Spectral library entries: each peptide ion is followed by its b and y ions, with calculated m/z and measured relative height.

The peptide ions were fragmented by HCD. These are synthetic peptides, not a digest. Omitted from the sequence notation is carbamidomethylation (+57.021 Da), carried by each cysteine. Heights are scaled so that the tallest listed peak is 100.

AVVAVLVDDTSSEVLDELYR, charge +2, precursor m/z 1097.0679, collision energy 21
175.119 17 y1
270.181 10 b3
338.182 30 y2
341.218 47 b4
440.287 74 b5
451.266 33 y3
553.371 100 b6
580.309 22 y4
652.439 69 b7
695.336 48 y5
767.466 11 b8
808.420 61 y6
877.428 7 y15^2
882.493 12 b9
907.488 23 y7
926.962 10 y16^2
962.481 9 y17^2
983.541 40 b10
1036.531 23 y8
1070.573 11 b11
1123.563 35 y9
1210.595 42 y10
1286.647 12 b13
1311.643 19 y11
1385.716 29 b14
1426.670 24 y12
1498.800 15 b15
1541.697 93 y13
1640.765 64 y14
1742.870 10 b17
1753.849 44 y15
1852.917 6 y16

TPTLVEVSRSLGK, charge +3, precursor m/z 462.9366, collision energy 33
147.113 18 y1
199.108 57 b2
204.134 23 y2
300.155 8 b3
317.218 4 y3
324.195 10 y6^2
373.730 19 y7^2
404.250 5 y4
413.239 5 b4
438.251 38 y8^2
487.785 97 y9^2
512.308 2 b5
544.327 72 y10^2
560.352 5 y5
594.851 100 y11^2
620.848 2 b12^2
641.350 3 b6
643.377 23 y12^2
647.383 34 y6
746.452 36 y7
875.495 63 y8
974.563 39 y9
1087.647 5 y10
1188.695 2 y11

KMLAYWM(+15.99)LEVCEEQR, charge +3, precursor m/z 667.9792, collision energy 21
175.119 8 y1
303.178 8 y2
361.150 19 y5^2
373.227 7 b3
397.207 3 b6^2
410.685 23 y6^2
432.220 12 y3
444.264 18 b4
470.725 47 b7^2
527.267 16 b8^2
531.748 9 y8^2
561.263 27 y4
591.788 44 b9^2
605.266 10 y9^2
607.327 27 b5
641.322 22 b10^2
698.305 21 y10^2
721.293 100 y5
779.837 7 y11^2
785.859 2 b12^2
793.407 30 b6
815.355 2 y12^2
820.362 87 y6
914.409 2 b14^2
940.442 30 b7
949.404 39 y7
1053.526 14 b8
1062.488 30 y8
1182.569 22 b9
1281.637 9 b10

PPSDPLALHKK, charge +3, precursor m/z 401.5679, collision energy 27
147.113 30 y1
206.637 6 y3^2
263.179 9 y4^2
275.208 8 y2
298.698 9 y5^2
397.172 100 b4
403.766 49 y7^2
412.267 23 y3
494.225 56 b5
504.795 9 y9^2
525.351 22 y4
528.795 10 b10^2
553.322 65 y10^2
596.388 61 y5
607.309 23 b6
678.346 16 b7
709.472 7 y6
806.525 17 y7
921.552 7 y8

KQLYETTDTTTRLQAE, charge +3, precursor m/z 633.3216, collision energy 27
148.060 100 y1
219.098 59 y2
257.161 3 b2
370.245 8 b3
409.722 4 y7^2
460.240 7 y4
460.246 7 y8^2
533.308 11 b4
540.764 6 b9^2
568.283 5 y10^2
662.351 17 b5
717.389 35 y6
719.862 20 b12^2
763.398 13 b6
776.404 20 b13^2
818.437 33 y7
840.434 58 b14^2
875.952 32 b15^2
919.484 16 y8
979.473 10 b8
1034.511 12 y9

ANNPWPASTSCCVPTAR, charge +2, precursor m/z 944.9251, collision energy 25
175.119 4 y1
186.087 6 b2
300.130 11 b3
397.183 10 b4
444.257 31 y4
543.325 2 y5
583.262 16 b5
653.798 16 y12^2
680.315 1 b6
703.356 3 y6
746.837 6 y13^2
751.352 2 b7
795.364 40 y14^2
838.384 2 b8
852.385 13 y15^2
863.386 3 y7
909.406 1 y16^2
939.432 1 b9
950.418 8 y8
1051.466 8 y9
1138.498 12 y10
1209.535 5 y11
1306.588 100 y12
1445.594 4 b13
1492.667 6 y13
1589.720 8 y14

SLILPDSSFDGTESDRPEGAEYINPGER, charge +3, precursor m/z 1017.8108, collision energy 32
175.119 10 y1
201.123 49 b2
314.207 57 b3
427.292 4 b4
458.236 6 y4
572.279 3 y5
685.363 3 y6
744.365 18 y13^2
801.879 3 y14^2
845.395 6 y15^2
848.426 4 y7
909.916 2 y16^2
960.440 3 y17^2
977.469 2 y8
988.951 49 y18^2
1046.464 9 y19^2
1105.527 5 y10
1119.999 13 y20^2
1163.515 8 y21^2
1207.031 31 y22^2
1264.544 9 y23^2
1313.070 100 y24^2
1331.623 6 y12
1369.612 12 y25^2
1426.155 3 y26^2
1487.724 3 y13
1720.802 2 b16

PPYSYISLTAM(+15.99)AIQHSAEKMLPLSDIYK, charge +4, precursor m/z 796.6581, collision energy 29
147.113 15 y1
310.176 7 y2
418.232 31 y7^2
423.260 4 y3
474.774 5 y8^2
538.287 13 y4
604.341 7 y10^2
625.319 13 y5
704.381 12 y12^2
721.356 24 b6
721.371 24 y19^3
738.403 10 y6
746.031 22 b20^3
747.897 6 y13^2
783.725 27 b21^3
808.388 16 b7
816.427 18 y14^2
835.456 100 y7
880.456 17 y15^2
921.124 8 b25^3
921.472 32 b8
936.998 16 y16^2
948.540 20 y8
972.517 19 y17^2
988.975 19 b18^2
1022.519 11 b9
1029.524 10 y27^3
1046.034 30 y18^2
1053.022 11 b19^2
1079.581 10 y9
1081.553 20 y19^2
1175.084 8 b21^2

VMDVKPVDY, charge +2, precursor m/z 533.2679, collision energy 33
182.081 30 y1
231.116 19 b2
297.108 19 y2
346.143 35 b3
396.177 2 y3
418.213 1 y7^2
445.212 5 b4
483.734 1 y8^2
493.229 100 y4
573.307 1 b5
621.324 26 y5
670.359 6 b6
720.393 17 y6
769.428 3 b7
835.420 44 y7
884.455 5 b8
966.460 15 y8

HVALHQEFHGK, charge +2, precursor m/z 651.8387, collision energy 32
147.113 3 y1
204.134 20 y2
237.135 76 b2
308.172 18 b3
341.193 19 y3
408.212 6 b7^2
421.256 17 b4
441.714 8 y7^2
488.262 10 y4
533.775 5 y9^2
550.275 7 b9^2
558.315 8 b5
578.786 8 b10^2
583.309 18 y10^2
617.304 11 y5
686.373 4 b6
745.363 15 y6
815.416 12 b7
882.422 36 y7
962.484 21 b8
995.506 17 y8
1066.543 100 y9
1099.543 7 b9
1165.611 17 y10

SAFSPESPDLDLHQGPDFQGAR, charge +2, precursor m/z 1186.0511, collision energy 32
159.076 3 b2
175.119 5 y1
303.178 9 y3
306.145 14 b3
393.177 9 b4
431.236 3 y4
578.305 34 y5
619.272 4 b6
706.304 3 b7
727.363 9 y13^2
790.384 14 y7
833.403 27 y15^2
847.406 48 y8
876.919 36 y16^2
975.464 23 y9
989.966 100 y18^2
1033.482 31 y19^2
1107.016 12 y20^2
1112.523 31 y10
1146.495 5 b11
1225.607 33 y11
1340.634 14 y12
1396.638 4 b13
1453.718 11 y13
1524.697 4 b14
1665.798 20 y15

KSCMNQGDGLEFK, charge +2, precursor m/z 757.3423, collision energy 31
147.113 36 y1
216.134 7 b2
294.181 100 y2
376.165 3 b3
423.224 21 y3
507.205 9 b4
536.308 6 y4
546.234 3 b10^2
593.329 56 y5
610.755 2 b11^2
621.248 8 b5
649.779 4 y11^2
708.356 3 y6
749.307 29 b6
765.378 32 y7
893.436 14 y8
921.355 43 b8
978.377 16 b9
1007.479 30 y9
1091.461 26 b10
1138.520 17 y10
1220.503 50 b11
1298.550 16 y11
1367.572 13 b12
1385.582 45 y12

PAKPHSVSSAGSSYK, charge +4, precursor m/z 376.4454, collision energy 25
147.113 19 y1
169.097 15 b2
242.624 21 y4^2
266.156 5 b5^2
271.134 5 y5^2
306.653 5 y6^2
309.672 9 b6^2
310.176 26 y2
359.206 33 b7^2
397.208 43 y3
402.722 37 b8^2
446.238 100 b9^2
481.756 21 b10^2
484.240 35 y4
510.267 12 b11^2
541.262 100 y5
612.299 7 y6
618.336 5 b6